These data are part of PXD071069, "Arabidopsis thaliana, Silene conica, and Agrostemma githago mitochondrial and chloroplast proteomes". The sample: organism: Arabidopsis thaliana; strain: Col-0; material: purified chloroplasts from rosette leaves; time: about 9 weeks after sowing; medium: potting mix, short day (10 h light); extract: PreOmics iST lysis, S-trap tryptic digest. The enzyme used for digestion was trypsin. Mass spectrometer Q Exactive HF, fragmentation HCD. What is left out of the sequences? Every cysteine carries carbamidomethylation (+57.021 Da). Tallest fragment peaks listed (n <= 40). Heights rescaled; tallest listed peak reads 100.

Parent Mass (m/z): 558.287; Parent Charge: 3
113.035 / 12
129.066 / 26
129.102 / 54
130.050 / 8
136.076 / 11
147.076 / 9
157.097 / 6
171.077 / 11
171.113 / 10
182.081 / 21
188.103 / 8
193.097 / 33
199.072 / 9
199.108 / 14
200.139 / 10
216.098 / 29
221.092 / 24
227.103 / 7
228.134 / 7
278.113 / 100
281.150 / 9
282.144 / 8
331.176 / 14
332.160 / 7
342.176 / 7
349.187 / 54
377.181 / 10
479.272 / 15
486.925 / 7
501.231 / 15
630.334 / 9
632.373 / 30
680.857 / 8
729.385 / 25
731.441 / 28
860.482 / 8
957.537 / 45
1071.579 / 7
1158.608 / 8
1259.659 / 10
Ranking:
#1 TNPTTSNPEVSIREK, 99%
Matched intensity: 42%; Backbone bonds with an ion: 9 of 14; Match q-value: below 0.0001; Protein match: ATP synthase subunit beta, chloroplastic (atpB, P19366); Location: 3-17; Neutral mass: 1671.839 Da; Residues whose order the peaks leave open: T1-N2, S11-K15
Peak labels:
m/z 632.373: y5
m/z 731.441: y6
m/z 860.482: y7
m/z 957.537: y8
m/z 479.272: y8²⁺
m/z 1071.579: y9
m/z 1158.608: y10
m/z 1259.659: y11
m/z 630.334: y11²⁺
m/z 680.857: y12²⁺
m/z 729.385: y13²⁺
m/z 216.098: b2
m/z 129.102: y1-H2O
m/z 199.072: b2-NH3
m/z 188.103: a2
m/z 501.231: internal PTTSN